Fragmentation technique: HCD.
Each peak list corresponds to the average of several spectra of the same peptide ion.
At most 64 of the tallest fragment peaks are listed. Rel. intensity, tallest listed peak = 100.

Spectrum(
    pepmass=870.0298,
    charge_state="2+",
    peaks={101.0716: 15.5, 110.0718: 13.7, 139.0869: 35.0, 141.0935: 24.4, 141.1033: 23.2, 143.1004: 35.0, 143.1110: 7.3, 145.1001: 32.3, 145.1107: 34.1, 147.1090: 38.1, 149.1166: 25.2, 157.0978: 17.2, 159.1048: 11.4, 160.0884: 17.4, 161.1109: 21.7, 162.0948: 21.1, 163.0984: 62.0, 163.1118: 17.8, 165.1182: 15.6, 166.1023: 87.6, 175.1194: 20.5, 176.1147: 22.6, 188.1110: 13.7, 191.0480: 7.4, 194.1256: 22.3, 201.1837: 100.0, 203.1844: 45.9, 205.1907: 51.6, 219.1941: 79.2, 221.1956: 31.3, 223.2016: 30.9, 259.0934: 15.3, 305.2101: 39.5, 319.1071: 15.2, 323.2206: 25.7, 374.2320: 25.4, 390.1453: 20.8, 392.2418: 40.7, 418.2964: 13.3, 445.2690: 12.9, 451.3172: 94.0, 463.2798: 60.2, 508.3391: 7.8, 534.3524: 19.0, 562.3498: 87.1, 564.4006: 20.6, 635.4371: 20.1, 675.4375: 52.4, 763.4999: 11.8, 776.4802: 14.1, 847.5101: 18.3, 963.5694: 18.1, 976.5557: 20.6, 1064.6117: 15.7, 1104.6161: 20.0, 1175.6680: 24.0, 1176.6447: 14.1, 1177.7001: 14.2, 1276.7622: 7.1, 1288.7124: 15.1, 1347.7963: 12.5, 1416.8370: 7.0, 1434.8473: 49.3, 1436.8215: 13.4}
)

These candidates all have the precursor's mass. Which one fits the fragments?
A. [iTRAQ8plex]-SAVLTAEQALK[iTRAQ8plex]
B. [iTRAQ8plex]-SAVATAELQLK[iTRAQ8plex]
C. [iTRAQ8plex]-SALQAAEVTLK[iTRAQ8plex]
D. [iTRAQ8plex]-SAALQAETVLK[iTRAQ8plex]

A ([iTRAQ8plex]-SAVLTAEQALK[iTRAQ8plex]).

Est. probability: 0.99
Peak annotations: 451.3172 y1+, 564.4006 y2+, 635.4371 y3+, 763.4999 y4+, 963.5694 y6+, 1064.6117 y7+, 1177.7001 y8+, 1276.7622 y9+, 1347.7963 y10+, 392.2418 b1+, 463.2798 b2+, 562.3498 b3+, 675.4375 b4+, 776.4802 b5+, 847.5101 b6+, 976.5557 b7+, 1104.6161 b8+, 1175.6680 b9+, 1288.7124 b10+, 445.2690 b2-H2O+, 534.3524 a3+, 101.0716 immonium Q, 305.2101 tag ion